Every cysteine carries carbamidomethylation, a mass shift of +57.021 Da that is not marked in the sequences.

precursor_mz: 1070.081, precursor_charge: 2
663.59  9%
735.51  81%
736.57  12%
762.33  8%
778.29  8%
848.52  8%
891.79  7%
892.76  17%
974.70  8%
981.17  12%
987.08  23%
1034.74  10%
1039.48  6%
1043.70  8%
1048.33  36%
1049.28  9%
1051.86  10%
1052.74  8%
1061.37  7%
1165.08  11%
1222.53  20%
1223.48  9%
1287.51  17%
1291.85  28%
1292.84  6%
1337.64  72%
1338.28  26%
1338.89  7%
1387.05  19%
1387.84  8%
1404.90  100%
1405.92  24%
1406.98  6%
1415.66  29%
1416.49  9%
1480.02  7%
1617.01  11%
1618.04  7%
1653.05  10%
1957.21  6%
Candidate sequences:
* (+26.02)-RLNLPDLPTTTIGSFPQSR [35%]
* something else [65%]
Observed mass: 2138.147 Da
Labelled peaks:
663.59  9% ?
735.51  81% b6
736.57  12% b6+i
762.33  8% ?
778.29  8% ?
848.52  8% b7
891.79  7% y8
892.76  17% ?
974.70  8% ?
981.17  12% ?
987.08  23% ?
1034.74  10% ?
1039.48  6% ?
1043.70  8% ?
1048.33  36% ?
1049.28  9% ?
1051.86  10% ?
1052.74  8% ?
1061.37  7% precursor-H2O^2
1165.08  11% ?
1222.53  20% ?
1223.48  9% ?
1287.51  17% ?
1291.85  28% y12
1292.84  6% y12+i
1337.64  72% ?
1338.28  26% ?
1338.89  7% ?
1387.05  19% ?
1387.84  8% ?
1404.90  100% y13
1405.92  24% y13+i
1406.98  6% ?
1415.66  29% ?
1416.49  9% ?
1480.02  7% ?
1617.01  11% y15
1618.04  7% y15+i
1653.05  10% b15
1957.21  6% y18

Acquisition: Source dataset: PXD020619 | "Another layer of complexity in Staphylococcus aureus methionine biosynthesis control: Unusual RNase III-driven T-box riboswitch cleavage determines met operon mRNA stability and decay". The sample analysed here came from Staphylococcus aureus subsp. aureus str. Newman. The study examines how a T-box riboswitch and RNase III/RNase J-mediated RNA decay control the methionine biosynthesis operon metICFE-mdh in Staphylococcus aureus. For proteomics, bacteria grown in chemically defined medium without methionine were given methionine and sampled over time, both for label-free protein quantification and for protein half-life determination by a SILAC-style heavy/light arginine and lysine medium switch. Sample details: strain: Newman; material: cells; medium: chemically defined medium without methionine; treatment: methionine addition after methionine deprivation; dose: 10 mM methionine. For digestion, trypsin was used. Fragment m/z values are accurate only to about 0.5.